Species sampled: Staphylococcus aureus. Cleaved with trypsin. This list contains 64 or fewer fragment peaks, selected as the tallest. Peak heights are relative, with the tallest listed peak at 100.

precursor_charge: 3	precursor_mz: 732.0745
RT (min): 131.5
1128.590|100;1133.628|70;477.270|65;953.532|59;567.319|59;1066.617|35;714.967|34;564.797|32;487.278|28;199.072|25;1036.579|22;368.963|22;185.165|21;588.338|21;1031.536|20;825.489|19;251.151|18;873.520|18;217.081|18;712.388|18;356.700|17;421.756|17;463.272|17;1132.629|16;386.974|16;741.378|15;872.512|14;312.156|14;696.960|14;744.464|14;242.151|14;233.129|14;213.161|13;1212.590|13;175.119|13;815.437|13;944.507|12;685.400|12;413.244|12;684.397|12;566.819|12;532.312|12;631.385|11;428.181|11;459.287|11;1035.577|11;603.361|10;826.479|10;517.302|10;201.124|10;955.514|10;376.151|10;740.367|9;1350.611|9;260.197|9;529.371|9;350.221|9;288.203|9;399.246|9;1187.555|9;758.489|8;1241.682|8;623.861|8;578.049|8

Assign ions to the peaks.
| m/z | ion |
|---|---|
| 517.302 | y4 |
| 588.338 | y5 +A |
| 944.507 | y8 +DQI |
| 1031.536 | y9 +S |
| 1128.590 | y10 +P |
| 564.797 | y10^2 |
| 1241.682 | y11 +I |
| 213.161 | b2 +IV |
| 350.221 | b3 +H |
| 487.278 | b4 +H |
| 712.388 | b6 +PQ |
| 356.700 | b6^2 |
| 825.489 | b7 +I |
| 413.244 | b7^2 |
| 953.532 | b8 +Q |
| 477.270 | b8^2 |
| 1066.617 | b9 +I |
| 684.397 | y6-NH3 |
| 185.165 | a2 |
| 459.287 | a4 |
| 242.151 | internal QI |
| 428.181 | internal PSDQ |

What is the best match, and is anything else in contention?
* IVHHPQIQIPSDQIAQLEK (confidence 0.99)

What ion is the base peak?
Peak m/z 1128.590 -> y10: the last 10 residues (PSDQIAQLEK), charge 1+.

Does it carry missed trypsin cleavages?
Zero missed sites.

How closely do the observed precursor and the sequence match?
Using the theoretical m/z of 732.0708, one obtains an error of +5.0 ppm.

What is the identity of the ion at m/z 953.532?
m/z 953.532 is identified as b8, representing the first 8 residues (IVHHPQIQ), charge 1+.